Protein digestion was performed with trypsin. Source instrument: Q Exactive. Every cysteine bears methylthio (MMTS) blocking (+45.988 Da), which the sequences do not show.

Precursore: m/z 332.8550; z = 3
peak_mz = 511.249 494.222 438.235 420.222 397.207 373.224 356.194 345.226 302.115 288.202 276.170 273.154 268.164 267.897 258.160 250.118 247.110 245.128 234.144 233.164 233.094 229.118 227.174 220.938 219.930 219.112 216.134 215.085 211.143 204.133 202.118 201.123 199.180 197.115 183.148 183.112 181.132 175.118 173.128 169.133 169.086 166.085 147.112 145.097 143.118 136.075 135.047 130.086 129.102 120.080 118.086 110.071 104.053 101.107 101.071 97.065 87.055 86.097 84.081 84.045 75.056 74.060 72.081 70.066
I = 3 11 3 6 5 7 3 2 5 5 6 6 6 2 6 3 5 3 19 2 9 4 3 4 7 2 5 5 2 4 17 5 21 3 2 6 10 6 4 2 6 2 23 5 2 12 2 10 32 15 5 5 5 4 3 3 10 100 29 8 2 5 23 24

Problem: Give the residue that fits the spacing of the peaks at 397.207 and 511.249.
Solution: The two peaks differ by 114.042; this matches asparagine (N), residue mass 114.043.

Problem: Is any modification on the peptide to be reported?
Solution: No, none.

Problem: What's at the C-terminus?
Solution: Lysine, i.e. K.

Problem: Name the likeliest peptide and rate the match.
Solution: KFPLNYSK, very strong, 99%

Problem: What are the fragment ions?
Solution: 86.097 = imm(L/I) | 129.102 = y1-H2O | 84.081 = imm(K-NH3) | 70.066 = imm(P) | 147.112 = y1 | 234.144 = y2 | 120.080 = imm(F) | 136.075 = imm(Y) | 494.222 = y4-NH3 | 130.086 = y1-NH3 | 87.055 = imm(N) | 373.224 = b3 | 258.160 = b2-H2O | 276.170 = b2 | 397.207 = y3 | 74.060 = y1++ | 216.134 = y2-H2O | 101.107 = a1 | 511.249 = y4 | 245.128 = internal-FP | 356.194 = b3-NH3 | 345.226 = a3 | 211.143 = internal-PL | 183.148 = internal-PL-CO

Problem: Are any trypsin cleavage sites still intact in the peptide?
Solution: 1, located after K1.

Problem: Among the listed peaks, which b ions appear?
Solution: b2 and b3.